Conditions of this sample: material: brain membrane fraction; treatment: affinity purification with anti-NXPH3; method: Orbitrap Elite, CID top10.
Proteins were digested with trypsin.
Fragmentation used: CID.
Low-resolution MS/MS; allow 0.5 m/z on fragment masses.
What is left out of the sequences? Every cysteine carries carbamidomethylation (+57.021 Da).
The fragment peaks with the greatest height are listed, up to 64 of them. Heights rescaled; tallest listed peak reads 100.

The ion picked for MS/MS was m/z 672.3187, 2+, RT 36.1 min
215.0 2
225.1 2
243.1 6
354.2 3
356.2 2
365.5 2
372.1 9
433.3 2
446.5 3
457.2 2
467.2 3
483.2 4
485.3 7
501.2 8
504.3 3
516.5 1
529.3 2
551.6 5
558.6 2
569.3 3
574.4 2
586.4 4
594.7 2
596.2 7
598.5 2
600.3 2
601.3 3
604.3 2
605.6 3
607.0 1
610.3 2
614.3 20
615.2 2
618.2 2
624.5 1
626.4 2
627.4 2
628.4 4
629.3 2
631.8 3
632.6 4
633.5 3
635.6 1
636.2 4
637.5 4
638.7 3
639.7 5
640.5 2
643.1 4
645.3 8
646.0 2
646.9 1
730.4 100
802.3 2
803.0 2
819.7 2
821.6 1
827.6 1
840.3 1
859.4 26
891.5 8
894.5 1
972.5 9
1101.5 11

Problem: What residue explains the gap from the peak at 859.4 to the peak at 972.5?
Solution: The observed gap, 113.1, agrees with the residue mass of leucine or isoleucine (L/I), 113.1.

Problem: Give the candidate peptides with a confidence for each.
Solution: IEELEPEAEER
Chance of being right: 0.99

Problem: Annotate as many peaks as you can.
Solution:
b2	243.1
b3-H2O	354.2
b3	372.1
y3	433.3
b4-H2O	467.2
b4	485.3
y4	504.3
a5	586.4
b5-H2O	596.2
b5	614.3
b5+i	615.2
y6	730.4
y7	859.4
y8	972.5
y9	1101.5